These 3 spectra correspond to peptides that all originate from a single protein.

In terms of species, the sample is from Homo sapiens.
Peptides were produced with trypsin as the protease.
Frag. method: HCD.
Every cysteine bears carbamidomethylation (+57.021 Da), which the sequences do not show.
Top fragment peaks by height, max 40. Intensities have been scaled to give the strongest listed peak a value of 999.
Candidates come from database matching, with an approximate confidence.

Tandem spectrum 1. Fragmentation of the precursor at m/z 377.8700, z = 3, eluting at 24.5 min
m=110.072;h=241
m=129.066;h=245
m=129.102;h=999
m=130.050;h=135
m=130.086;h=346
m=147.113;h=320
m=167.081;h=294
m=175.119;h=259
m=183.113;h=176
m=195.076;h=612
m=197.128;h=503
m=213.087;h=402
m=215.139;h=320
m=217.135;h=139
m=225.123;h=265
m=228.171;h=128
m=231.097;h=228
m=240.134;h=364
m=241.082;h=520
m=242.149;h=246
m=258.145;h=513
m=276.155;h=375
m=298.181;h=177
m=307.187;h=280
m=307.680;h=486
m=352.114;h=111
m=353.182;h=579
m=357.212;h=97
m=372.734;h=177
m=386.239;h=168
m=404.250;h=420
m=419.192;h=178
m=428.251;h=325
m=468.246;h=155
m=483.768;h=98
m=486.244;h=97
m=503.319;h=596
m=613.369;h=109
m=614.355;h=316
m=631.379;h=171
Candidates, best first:
#1 EEELQVKEK (0.90)
Ions assigned: y1-H2O 129.102; y1-NH3 130.086; y1 147.113; int VK 228.171; a2 231.097; b2-H2O 241.082; int LQ 242.149; y2-H2O 258.145; y2 276.155; y5-H2O²⁺ 307.187; y5-NH3²⁺ 307.680; int VKE 357.212; y6²⁺ 372.734; y3-H2O 386.239; y3 404.250; y7-H2O²⁺ 428.251; y4 503.319; y5-H2O 613.369; y5-NH3 614.355; y5 631.379

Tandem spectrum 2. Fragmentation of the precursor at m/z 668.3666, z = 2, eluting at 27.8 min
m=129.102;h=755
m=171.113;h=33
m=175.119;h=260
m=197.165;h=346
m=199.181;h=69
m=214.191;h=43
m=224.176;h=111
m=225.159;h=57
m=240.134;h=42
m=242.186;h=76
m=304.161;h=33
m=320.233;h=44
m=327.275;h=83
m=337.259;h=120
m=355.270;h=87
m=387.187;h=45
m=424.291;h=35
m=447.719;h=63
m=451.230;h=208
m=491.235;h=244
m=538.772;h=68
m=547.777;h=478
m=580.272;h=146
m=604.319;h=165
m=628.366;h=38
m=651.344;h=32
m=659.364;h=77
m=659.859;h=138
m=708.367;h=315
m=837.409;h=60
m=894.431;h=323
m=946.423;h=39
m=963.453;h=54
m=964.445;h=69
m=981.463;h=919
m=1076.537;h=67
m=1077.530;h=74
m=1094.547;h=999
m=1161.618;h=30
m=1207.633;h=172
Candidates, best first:
#1 KILSGEKEFER (0.99)
Ions assigned: y1 175.119; a2 214.191; b2-H2O 224.176; b2-NH3 225.159; b2 242.186; y2 304.161; a3 327.275; b3-H2O 337.259; b3 355.270; int EKE 387.187; b4-H2O 424.291; y7²⁺ 447.719; y3 451.230; y8²⁺ 491.235; y9-H2O²⁺ 538.772; y9²⁺ 547.777; y4 580.272; y10²⁺ 604.319; b6 628.366; prec-H2O²⁺ 659.364; prec-NH3²⁺ 659.859; y5 708.367; y6 837.409; y7 894.431; y8-H2O 963.453; y8-NH3 964.445; y8 981.463; y9-H2O 1076.537; y9-NH3 1077.530; y9 1094.547; b10 1161.618; y10 1207.633

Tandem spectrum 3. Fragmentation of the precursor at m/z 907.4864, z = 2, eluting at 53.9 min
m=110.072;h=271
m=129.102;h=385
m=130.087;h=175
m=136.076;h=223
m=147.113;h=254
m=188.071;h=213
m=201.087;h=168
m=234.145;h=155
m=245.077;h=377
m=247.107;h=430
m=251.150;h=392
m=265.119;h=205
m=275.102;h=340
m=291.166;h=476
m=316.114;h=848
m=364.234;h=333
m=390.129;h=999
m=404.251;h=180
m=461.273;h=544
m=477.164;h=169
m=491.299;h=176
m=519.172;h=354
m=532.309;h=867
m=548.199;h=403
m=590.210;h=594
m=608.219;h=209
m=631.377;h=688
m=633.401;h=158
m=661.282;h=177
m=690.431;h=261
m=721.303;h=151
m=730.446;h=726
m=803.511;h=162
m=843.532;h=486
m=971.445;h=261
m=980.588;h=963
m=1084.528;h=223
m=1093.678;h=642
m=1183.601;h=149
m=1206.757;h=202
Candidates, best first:
#1 (+42.01)-SYDEAILHLVVAGLGSK (0.99)
Ions assigned: imm H 110.072; y1-H2O 129.102; y1-NH3 130.087; imm Y 136.076; y1 147.113; int EA 201.087; y2 234.145; int DE 245.077; int LH 251.150; a2 265.119; b2-H2O 275.102; y3 291.166; int DEA 316.114; int ILH 364.234; b3-H2O 390.129; y4 404.251; y5 461.273; b4-H2O 519.172; y6 532.309; b5-H2O 590.210; b5 608.219; y7 631.377; b6 721.303; y8 730.446; y9 843.532; b8 971.445; y10 980.588; b9 1084.528; y11 1093.678; b10 1183.601; y12 1206.757

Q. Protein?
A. Butyrophilin subfamily 2 member A1 (BTN2A1, Q7KYR7).

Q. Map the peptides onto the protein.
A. SYDEAILHLVVAGLGSK (132-148), KILSGEKEFER (277-287), EEELQVKEK (305-313).

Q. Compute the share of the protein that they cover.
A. They cover 37 of 527 residues (7%).